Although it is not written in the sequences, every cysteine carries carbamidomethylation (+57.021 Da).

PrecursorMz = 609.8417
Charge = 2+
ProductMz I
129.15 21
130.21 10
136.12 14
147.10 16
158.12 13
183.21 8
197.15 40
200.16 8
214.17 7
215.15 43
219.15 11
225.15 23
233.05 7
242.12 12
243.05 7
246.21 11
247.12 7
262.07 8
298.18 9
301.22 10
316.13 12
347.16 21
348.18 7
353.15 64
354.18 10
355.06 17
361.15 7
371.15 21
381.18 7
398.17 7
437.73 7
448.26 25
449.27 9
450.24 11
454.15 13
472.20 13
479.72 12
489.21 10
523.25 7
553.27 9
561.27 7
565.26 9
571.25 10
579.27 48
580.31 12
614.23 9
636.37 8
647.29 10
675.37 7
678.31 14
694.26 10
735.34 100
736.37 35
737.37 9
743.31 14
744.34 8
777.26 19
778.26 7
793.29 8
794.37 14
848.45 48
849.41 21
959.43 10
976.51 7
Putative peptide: ELQIGVMTTVK
Conf.: firm
Mods: none | Calculated mass: 1217.6690 Da | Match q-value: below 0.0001 | Protein: Transcriptional regulator, LysR family (Tery_2009, Q113R7) | Species: Trichodesmium erythraeum
Annotated peaks:
147.10  y1 +K
246.21  y2 +V
347.16  y3 +T
448.26  y4 +T
579.27  y5 +M
678.31  y6 +V
735.34  y7 +G
848.45  y8 +I
976.51  y9 +Q
243.05  b2 +EL
371.15  b3 +Q
129.15  y1-18
561.27  y5-18
959.43  y9-17
225.15  b2-18
353.15  b3-18
523.25  b5-18
215.15  a2
449.27  y4+i
580.31  y5+i
736.37  y7+i
849.41  y8+i

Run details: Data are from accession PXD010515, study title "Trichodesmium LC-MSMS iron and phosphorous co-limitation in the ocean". The sample material stems from Trichodesmium erythraeum IMS101. Experimental condition: strain: IMS101. Cleavage enzyme: trypsin. Spectrometer: Orbitrap Fusion. The fragment scans are low resolution (about ±0.5 m/z).